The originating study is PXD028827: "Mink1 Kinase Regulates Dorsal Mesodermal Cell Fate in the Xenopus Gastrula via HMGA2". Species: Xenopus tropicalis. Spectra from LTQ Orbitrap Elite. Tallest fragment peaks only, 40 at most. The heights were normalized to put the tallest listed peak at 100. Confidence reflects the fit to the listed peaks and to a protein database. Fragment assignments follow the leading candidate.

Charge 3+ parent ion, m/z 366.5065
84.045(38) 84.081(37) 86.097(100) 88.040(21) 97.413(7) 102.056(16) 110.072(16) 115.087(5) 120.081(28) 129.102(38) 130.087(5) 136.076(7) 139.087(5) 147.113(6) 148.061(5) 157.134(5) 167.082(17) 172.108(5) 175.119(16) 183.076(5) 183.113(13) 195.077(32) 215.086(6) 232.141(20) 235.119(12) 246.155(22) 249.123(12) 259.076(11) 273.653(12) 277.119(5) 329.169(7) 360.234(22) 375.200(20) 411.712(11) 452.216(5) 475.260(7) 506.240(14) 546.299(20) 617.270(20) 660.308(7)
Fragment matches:
84.045 Imm-E-18
84.081 Imm-K-17
88.040 Imm-D
102.056 Imm-E
120.081 Imm-F
172.108 y_3-17^2
175.119 y_1
232.141 y_2
259.076 b_2-17
273.653 y_5^2
329.169 y_6-18^2
360.234 y_3
411.712 y_7^2
475.260 y_4
546.299 y_5
Putative peptide: QM(ox)FEADKGR (secure, 99%)
Molecular formula: C45H72N14O16S | Calculated mass: 1096.4971 Da | Precursor error: +0.5 ppm | Explained intensity: 41% | Bonds covered: 6 of 8 | Measured neutral mass: 1096.498 Da | Residues whose order the peaks leave open: Q1-M2, F3-E4